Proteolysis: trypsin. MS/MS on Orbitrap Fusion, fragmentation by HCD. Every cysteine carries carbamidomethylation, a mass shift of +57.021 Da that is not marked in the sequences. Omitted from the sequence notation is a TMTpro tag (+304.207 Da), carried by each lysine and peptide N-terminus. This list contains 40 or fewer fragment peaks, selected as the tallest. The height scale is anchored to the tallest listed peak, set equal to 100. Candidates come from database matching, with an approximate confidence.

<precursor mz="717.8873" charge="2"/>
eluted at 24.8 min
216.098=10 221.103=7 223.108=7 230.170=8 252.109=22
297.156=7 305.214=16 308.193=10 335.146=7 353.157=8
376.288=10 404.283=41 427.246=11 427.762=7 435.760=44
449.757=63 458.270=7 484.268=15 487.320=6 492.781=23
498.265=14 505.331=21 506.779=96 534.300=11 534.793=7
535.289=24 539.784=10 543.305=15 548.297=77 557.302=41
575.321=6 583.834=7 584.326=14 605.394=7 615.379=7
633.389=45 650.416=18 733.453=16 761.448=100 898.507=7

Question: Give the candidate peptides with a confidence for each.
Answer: {"VTQQHNTVFG": "confident"}

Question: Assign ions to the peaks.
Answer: 223.108 [y2]; 404.283 [b1]; 505.331 [b2]; 633.389 [b3]; 761.448 [b4]; 898.507 [b5]; 449.757 [b5++]; 506.779 [b6++]; 557.302 [b7++]; 487.320 [b2-H2O]; 615.379 [b3-H2O]; 498.265 [b6-NH3++]; 548.297 [b7-H2O++]; 376.288 [a1]; 605.394 [a3]; 733.453 [a4]; 216.098 [int NT]; 252.109 [int HN]; 335.146 [int HNT-H2O]; 353.157 [int HNT]; 305.214 [tag ion]